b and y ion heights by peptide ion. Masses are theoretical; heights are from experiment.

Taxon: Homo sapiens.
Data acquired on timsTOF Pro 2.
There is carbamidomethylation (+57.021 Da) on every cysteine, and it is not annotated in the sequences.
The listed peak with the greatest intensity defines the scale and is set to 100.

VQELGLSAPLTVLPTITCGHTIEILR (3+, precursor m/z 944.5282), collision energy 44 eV
BEGIN PEAKS
357.1768 Th / 49 (b3)
401.2871 Th / 29 (y3)
470.2609 Th / 77 (b4)
527.2824 Th / 41 (b5)
640.3665 Th / 57 (b6)
727.3985 Th / 67 (b7)
744.4614 Th / 30 (y6)
755.9059 Th / 62 (y13^2)
798.4356 Th / 12 (b8)
938.5418 Th / 100 (y8)
1017.5745 Th / 28 (y18^2)
1053.0930 Th / 62 (y19^2)
1096.6090 Th / 40 (y20^2)
1181.6617 Th / 76 (y22^2)
1199.6201 Th / 37 (y10)
1238.2039 Th / 34 (y23^2)
1510.8047 Th / 52 (y13)
1623.8887 Th / 30 (y14)
END PEAKS

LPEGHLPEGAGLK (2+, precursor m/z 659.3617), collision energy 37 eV
BEGIN PEAKS
260.1969 Th / 9 (y2)
317.2183 Th / 21 (y3)
340.1867 Th / 22 (b3)
445.2769 Th / 50 (y5)
534.2671 Th / 100 (b5)
574.3195 Th / 19 (y6)
647.3511 Th / 41 (b6)
671.3723 Th / 81 (y7)
744.4039 Th / 41 (b7)
784.4564 Th / 9 (y8)
921.5153 Th / 32 (y9)
978.5367 Th / 17 (y10)
1001.5051 Th / 26 (b10)
1107.5793 Th / 43 (y11)
1171.6106 Th / 24 (b12)
1204.6321 Th / 9 (y12)
END PEAKS

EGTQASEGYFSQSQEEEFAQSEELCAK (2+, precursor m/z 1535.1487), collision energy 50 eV
BEGIN PEAKS
491.2646 Th / 100 (y4)
620.3073 Th / 88 (y5)
703.2893 Th / 44 (b7)
964.4404 Th / 88 (y8)
1070.4425 Th / 40 (b10)
1182.5459 Th / 92 (y10)
END PEAKS

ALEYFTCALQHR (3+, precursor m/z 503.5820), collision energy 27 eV
BEGIN PEAKS
277.1639 Th / 88 (y4^2)
312.1779 Th / 44 (y2)
392.6978 Th / 29 (y6^2)
440.2365 Th / 80 (y3)
443.2216 Th / 37 (y7^2)
516.7558 Th / 100 (y8^2)
553.3205 Th / 52 (y4)
598.2875 Th / 21 (y9^2)
624.3576 Th / 47 (y5)
662.8088 Th / 43 (y10^2)
667.8135 Th / 20 (b11^2)
719.3508 Th / 55 (y11^2)
725.3505 Th / 52 (b6)
784.3882 Th / 33 (y6)
885.4360 Th / 63 (y7)
956.4182 Th / 50 (b8)
1032.5044 Th / 20 (y8)
1324.6102 Th / 25 (y10)
END PEAKS

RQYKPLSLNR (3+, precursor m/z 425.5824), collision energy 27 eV
BEGIN PEAKS
402.2459 Th / 62 (y3)
448.2303 Th / 37 (b3)
489.2780 Th / 51 (y4)
576.3253 Th / 71 (b4)
602.3621 Th / 58 (y5)
699.4148 Th / 100 (y6)
END PEAKS

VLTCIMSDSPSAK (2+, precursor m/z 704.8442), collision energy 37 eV
BEGIN PEAKS
305.1819 Th / 14 (y3)
402.2347 Th / 26 (y4)
489.2667 Th / 34 (y5)
587.3221 Th / 33 (b5)
604.2937 Th / 49 (y6)
691.3257 Th / 14 (y7)
822.3662 Th / 100 (y8)
935.4503 Th / 14 (y9)
1095.4810 Th / 6 (y10)
1196.5286 Th / 6 (y11)
1309.6127 Th / 26 (y12)
END PEAKS

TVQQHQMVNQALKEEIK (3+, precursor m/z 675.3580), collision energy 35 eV
BEGIN PEAKS
586.3377 Th / 48 (y10^2)
594.2994 Th / 46 (b5)
597.7878 Th / 27 (b10^2)
722.3580 Th / 23 (b6)
848.4460 Th / 100 (y14^2)
853.3985 Th / 21 (b7)
952.4669 Th / 27 (b8)
1066.5099 Th / 94 (b9)
1171.6681 Th / 52 (y10)
1194.5684 Th / 88 (b10)
1378.6896 Th / 71 (b12)
END PEAKS

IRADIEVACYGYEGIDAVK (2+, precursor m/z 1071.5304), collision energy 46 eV
BEGIN PEAKS
317.2183 Th / 29 (y3)
456.2565 Th / 14 (b4)
602.3508 Th / 86 (y6)
731.3934 Th / 100 (y7)
868.4887 Th / 65 (b8)
894.4567 Th / 14 (y8)
951.4782 Th / 31 (y9)
1028.5193 Th / 14 (b9)
1114.5415 Th / 67 (y10)
1191.5826 Th / 14 (b10)
1345.6093 Th / 79 (y12)
1540.7101 Th / 43 (b13)
1597.7316 Th / 67 (b14)
1686.8043 Th / 44 (y15)
END PEAKS

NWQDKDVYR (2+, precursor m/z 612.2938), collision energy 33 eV
BEGIN PEAKS
301.1295 Th / 57 (b2)
338.1823 Th / 54 (y2)
437.2507 Th / 77 (y3)
552.2776 Th / 64 (y4)
680.3726 Th / 49 (y5)
795.3995 Th / 82 (y6)
923.4581 Th / 100 (y7)
END PEAKS

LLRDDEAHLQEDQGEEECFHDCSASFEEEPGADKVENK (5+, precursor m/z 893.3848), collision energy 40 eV
BEGIN PEAKS
261.1557 Th / 77 (y2)
402.2165 Th / 50 (y7^2)
430.7273 Th / 60 (y8^2)
475.7382 Th / 98 (b8^2)
479.2536 Th / 100 (y9^2)
489.2667 Th / 34 (y4)
532.2802 Th / 38 (b9^2)
596.3094 Th / 26 (b10^2)
608.2962 Th / 45 (y11^2)
613.3304 Th / 20 (b5)
660.8307 Th / 66 (b11^2)
718.3442 Th / 54 (b12^2)
732.3887 Th / 8 (y6)
742.3730 Th / 38 (b6)
746.3517 Th / 50 (y13^2)
803.4258 Th / 27 (y7)
813.4101 Th / 33 (b7)
860.4472 Th / 77 (y8)
875.4056 Th / 24 (b15^2)
939.9269 Th / 21 (b16^2)
950.4690 Th / 43 (b8)
957.5000 Th / 51 (y9)
1084.4635 Th / 33 (b18^2)
1086.5426 Th / 55 (y10)
1157.9977 Th / 37 (b19^2)
1344.6278 Th / 27 (y12)
1443.0905 Th / 20 (b24^2)
1450.5847 Th / 52 (y25^2)
1491.6962 Th / 10 (y13)
END PEAKS

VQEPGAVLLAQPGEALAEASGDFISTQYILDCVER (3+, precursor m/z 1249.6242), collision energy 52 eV
BEGIN PEAKS
357.1768 Th / 100 (b3)
403.2299 Th / 28 (y3)
563.2606 Th / 48 (y4)
582.2882 Th / 73 (b6)
678.2875 Th / 24 (y5)
681.3566 Th / 52 (b7)
791.3716 Th / 38 (y6)
794.4407 Th / 35 (b8)
904.4557 Th / 22 (y7)
907.5247 Th / 12 (b9)
978.5619 Th / 64 (b10)
1106.6205 Th / 11 (b11)
1296.6252 Th / 12 (y10)
1383.6573 Th / 12 (y11)
1385.1554 Th / 50 (y25^2)
1643.8098 Th / 23 (y13)
END PEAKS

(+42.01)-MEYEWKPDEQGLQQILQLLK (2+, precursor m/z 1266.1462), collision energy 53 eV
BEGIN PEAKS
260.1969 Th / 49 (y2)
303.1009 Th / 69 (b2)
373.2809 Th / 20 (y3)
466.1642 Th / 18 (b3)
595.2068 Th / 100 (b4)
614.4236 Th / 79 (y5)
781.2861 Th / 18 (b5)
1121.4608 Th / 41 (b8)
1250.5034 Th / 79 (b9)
1410.8315 Th / 79 (y12)
1622.9113 Th / 79 (y14)
END PEAKS